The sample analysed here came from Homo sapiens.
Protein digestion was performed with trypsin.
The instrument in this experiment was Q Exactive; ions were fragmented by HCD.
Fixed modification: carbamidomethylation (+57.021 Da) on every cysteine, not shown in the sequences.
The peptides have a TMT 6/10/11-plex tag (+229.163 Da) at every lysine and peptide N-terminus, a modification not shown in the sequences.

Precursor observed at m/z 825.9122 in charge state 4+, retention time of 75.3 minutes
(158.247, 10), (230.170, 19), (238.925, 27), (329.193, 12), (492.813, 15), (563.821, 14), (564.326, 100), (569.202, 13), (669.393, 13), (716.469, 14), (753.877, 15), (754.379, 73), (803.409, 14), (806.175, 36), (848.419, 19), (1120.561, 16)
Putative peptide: EKPAQDPLY[Phospho]DVPNASGGQAGGPQRPGR - weak, 60%
Measured neutral mass: 3299.620 Da
Matched peaks:
329.193 y3
753.877 y16++
803.409 y17++
716.469 b2
564.326 b6++
669.393 b8++
848.419 b10++
1120.561 y12-NH3
569.202 int. DPLY[Phospho]
230.170 cleaved tag